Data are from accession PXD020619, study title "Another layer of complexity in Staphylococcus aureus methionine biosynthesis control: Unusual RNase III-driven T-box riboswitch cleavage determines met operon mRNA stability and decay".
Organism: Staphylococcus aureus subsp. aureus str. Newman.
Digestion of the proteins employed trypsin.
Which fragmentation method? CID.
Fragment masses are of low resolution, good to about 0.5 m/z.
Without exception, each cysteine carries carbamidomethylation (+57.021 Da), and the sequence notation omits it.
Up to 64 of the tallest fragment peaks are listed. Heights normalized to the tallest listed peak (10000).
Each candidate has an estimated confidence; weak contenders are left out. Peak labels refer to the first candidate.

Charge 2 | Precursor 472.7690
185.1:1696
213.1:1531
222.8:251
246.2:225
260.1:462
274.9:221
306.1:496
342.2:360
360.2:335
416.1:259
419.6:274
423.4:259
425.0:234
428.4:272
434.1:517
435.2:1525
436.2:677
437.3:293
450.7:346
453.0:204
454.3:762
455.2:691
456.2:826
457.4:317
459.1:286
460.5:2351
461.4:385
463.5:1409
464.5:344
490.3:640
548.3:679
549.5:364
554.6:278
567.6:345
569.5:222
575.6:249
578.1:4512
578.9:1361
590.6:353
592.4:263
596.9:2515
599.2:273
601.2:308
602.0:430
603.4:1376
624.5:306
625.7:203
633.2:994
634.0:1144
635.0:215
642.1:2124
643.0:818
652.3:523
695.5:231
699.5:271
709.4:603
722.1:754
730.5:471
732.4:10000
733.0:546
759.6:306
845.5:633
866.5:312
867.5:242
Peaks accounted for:
y2 246.2
y4 490.3
y5 603.4
y6 732.4
y7 845.5
b2 213.1
b3 342.2
b6 699.5
a2 185.1
Possible identities: {"VIEIDEVK": "99%"}
Molecular formula: C42H73N9O15
Monoisotopic mass: 943.5226 Da
Precursor mass error: +0.9 ppm
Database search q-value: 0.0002
Organism: Staphylococcus aureus
Observed mass: 943.523 Da